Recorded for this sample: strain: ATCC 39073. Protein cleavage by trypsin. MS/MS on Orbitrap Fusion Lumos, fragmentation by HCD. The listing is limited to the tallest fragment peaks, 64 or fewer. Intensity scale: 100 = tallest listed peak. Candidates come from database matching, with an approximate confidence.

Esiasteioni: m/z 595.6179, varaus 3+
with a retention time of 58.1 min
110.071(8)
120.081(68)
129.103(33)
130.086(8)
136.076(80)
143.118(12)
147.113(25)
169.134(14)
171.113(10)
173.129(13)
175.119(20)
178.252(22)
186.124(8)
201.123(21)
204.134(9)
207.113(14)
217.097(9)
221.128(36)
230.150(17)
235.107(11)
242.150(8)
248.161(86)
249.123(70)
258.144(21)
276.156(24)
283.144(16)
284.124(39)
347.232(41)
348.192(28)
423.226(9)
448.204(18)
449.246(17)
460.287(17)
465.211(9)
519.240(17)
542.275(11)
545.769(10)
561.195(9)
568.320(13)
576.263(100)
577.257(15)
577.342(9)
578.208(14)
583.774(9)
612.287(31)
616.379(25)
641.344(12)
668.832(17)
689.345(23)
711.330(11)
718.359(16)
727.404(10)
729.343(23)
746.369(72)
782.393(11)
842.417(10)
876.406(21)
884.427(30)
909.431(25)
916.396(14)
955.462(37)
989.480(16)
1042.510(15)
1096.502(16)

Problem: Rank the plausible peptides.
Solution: GKEEN(+0.98)GIFYGLGAGDEK, 90%

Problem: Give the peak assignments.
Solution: Imm-F 120.081, y1-H2O 129.103, y1-NH3 130.086, Imm-Y 136.076, y1 147.113, b2 186.124, LGA internal 242.150, y2-H2O 258.144, y2 276.156, y4 448.204, y5 519.240, y6 576.263, y7 689.345, b7-H2O 711.330, b7 729.343, y8 746.369, b8 876.406, y9 909.431, b10 1096.502

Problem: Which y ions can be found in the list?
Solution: y1, y2, y4, y5, y6, y7, y8 and y9.

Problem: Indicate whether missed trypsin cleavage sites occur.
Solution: Total missed: 1 (after K2).

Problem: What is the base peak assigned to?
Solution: At m/z 576.263: y6, corresponding to the last 6 residues (GAGDEK), charge 1+.

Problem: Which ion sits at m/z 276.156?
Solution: m/z 276.156 corresponds to y2, i.e. the last 2 residues (EK), charge 1+.